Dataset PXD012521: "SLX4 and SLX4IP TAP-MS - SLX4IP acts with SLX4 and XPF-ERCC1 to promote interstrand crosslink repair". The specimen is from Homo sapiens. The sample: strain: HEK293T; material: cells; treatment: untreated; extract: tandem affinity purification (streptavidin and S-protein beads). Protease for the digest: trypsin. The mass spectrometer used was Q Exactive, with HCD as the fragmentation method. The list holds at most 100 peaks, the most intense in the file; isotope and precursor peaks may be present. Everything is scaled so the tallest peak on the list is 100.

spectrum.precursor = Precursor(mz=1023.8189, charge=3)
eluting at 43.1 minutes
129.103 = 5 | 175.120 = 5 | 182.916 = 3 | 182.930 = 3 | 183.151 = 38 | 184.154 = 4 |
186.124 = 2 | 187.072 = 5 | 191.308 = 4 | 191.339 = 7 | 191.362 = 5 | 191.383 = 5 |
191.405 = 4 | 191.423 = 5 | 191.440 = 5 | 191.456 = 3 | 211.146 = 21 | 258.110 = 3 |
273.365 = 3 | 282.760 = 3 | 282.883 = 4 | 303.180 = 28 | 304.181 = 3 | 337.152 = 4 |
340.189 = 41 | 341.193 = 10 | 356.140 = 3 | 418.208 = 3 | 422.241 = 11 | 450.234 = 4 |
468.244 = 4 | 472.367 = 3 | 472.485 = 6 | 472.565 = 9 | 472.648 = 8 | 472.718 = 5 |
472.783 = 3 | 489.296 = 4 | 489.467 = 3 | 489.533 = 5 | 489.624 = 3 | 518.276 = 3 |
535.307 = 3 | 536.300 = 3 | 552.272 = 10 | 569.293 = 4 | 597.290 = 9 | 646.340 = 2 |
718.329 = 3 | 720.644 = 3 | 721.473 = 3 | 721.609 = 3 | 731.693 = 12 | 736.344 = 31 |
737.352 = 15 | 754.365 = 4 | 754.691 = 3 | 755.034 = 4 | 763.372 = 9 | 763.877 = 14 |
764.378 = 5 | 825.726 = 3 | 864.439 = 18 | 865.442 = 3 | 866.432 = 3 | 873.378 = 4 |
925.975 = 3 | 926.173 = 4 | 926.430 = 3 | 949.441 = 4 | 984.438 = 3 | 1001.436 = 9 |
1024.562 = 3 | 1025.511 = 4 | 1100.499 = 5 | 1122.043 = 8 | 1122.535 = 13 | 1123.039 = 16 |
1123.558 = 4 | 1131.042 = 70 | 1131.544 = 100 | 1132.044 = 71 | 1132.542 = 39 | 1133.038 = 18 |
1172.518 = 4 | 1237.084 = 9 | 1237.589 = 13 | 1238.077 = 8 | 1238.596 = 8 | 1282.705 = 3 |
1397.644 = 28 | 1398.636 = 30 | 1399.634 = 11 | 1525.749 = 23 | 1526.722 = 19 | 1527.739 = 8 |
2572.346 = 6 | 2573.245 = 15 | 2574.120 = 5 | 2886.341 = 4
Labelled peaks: 175.120 [y1] | 303.180 [y3] | 418.208 [y4] | 873.378 [y7] | 1001.436 [y8] | 1100.499 [y9] | 1397.644 [y12] | 1525.749 [y13] | 763.372 [y13++] | 1131.042 [y19++] | 1237.084 [y21++] | 187.072 [b2] | 258.110 [b3] | 468.244 [b5] | 597.290 [b6] | 754.365 [y13-H2O++] | 1122.043 [y19-H2O++] | 1122.535 [y19-NH3++] | 337.152 [b4-H2O] | 450.234 [b5-H2O] | 569.293 [a6] | 340.189 [int PIE] | 518.276 [int PPVSH] | 552.272 [int PIEPD] | 736.344 [int PPVSHW(diox)] | 304.181 [y3 isotope] | 341.193 [int PIE isotope] | 737.352 [int PPVSHW(diox) isotope] | 763.877 [y13++ isotope] | 764.378 [y13++ 2nd isotope] | 1123.039 [y19-NH3++ isotope] | 1131.544 [y19++ isotope] | 1132.044 [y19++ 2nd isotope] | 1132.542 [y19++ 3rd isotope] | 1237.589 [y21++ isotope] | 1398.636 [y12 isotope] | 1399.634 [y12 2nd isotope]
Hits:
* EGAPIEPDPPVSHW(diox)KPEAVQYYEDGAR - 85%
Modified residues: dioxidation on W14
Elemental formula: C137H197N35O46
Calculated monoisotopic mass: 3068.4152 Da
Precursor mass error: +6.4 ppm
Matched intensity: 64%
Backbone bonds with an ion: 13 of 26
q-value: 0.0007
Protein match: Serine/threonine-protein phosphatase PGAM5, mitochondrial (PGAM5, Q96HS1)
Residues: 177-203
Neutral mass: 3068.435 Da